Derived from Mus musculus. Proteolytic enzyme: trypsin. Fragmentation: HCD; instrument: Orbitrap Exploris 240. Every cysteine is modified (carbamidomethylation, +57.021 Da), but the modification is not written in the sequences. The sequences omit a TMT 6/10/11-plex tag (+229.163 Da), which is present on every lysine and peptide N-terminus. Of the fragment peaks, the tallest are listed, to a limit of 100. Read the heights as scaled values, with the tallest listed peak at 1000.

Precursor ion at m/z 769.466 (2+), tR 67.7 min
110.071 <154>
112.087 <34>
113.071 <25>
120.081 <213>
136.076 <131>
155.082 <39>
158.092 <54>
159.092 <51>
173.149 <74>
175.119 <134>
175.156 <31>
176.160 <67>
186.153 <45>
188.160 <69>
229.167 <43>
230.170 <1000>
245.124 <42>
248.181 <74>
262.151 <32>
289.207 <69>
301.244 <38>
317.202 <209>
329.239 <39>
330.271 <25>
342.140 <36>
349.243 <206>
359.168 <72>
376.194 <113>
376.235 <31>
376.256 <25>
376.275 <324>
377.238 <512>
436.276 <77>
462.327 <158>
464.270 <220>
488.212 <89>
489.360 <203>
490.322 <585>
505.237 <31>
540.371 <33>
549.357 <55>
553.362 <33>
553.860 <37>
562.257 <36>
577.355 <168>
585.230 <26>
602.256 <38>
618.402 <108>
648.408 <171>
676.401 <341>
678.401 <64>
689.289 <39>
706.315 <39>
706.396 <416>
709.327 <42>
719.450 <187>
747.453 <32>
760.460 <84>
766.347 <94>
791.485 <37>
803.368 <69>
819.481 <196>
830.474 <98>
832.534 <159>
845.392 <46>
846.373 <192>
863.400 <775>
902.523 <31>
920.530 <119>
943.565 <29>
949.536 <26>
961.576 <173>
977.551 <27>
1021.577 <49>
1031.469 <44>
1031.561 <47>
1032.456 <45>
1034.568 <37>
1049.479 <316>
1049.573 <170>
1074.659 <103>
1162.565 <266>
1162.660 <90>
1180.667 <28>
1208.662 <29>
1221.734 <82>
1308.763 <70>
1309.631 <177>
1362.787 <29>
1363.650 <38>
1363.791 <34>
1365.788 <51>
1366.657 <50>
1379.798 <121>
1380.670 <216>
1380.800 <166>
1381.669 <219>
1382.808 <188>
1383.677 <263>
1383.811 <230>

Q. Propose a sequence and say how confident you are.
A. SFLELTELK (confidence 0.99)

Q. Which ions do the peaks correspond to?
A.
376.275 y1
489.360 y2
618.402 y3
719.450 y4
832.534 y5
961.576 y6
1074.659 y7
1221.734 y8
317.202 b1
464.270 b2
577.355 b3
706.396 b4
819.481 b5
920.530 b6
1049.573 b7
1162.660 b8
943.565 y6-H2O
902.523 b6-H2O
1031.561 b7-H2O
289.207 a1
436.276 a2
549.357 a3
678.401 a4
791.485 a5
1021.577 a7
760.460 parent-H2O^2
120.081 immonium F
230.170 intact tag
Probable co-eluting peptide: FLWPGFGENSR (2+, m/z 769.90): y1 175.119, y2 262.151, y3 376.194, b2 490.322, y4 505.237, y5 562.257, b3 676.401, y6 709.327, y7 766.347, b5 830.474, y8 863.400, b7 1034.568, y9 1049.479, y10 1162.565